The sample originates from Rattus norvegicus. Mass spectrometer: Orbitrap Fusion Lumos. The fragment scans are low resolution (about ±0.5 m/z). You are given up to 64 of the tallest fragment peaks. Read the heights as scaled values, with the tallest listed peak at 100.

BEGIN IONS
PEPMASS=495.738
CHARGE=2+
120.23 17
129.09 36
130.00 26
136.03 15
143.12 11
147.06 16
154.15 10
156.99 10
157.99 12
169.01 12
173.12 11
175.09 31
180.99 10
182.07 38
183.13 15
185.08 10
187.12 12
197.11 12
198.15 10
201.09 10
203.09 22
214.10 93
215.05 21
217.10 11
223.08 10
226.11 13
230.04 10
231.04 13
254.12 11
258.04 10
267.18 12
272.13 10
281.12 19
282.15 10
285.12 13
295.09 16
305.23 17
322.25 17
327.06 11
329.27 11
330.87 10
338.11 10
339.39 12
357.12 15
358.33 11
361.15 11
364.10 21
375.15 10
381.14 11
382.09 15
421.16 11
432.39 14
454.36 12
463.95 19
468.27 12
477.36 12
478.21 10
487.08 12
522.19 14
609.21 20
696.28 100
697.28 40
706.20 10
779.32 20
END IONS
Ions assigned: 175.09 y1, 322.25 y2, 421.16 y3, 522.19 y4, 609.21 y5, 696.28 y6, 295.09 b2, 382.09 b3, 364.10 b3-H2O, 697.28 y6 isotope
Best candidate: FM[Oxidation]SSTVFR [high, 99%]
Modified residues: oxidation on M2
Chemical formula: C44H67N11O13S
Theoretical neutral mass: 989.4641 Da
Matched intensity: 26%
Bond coverage: 6 of 7
Organism: Rattus norvegicus
Measured neutral mass: 989.461 Da
Order not shown by the fragments: F1-M2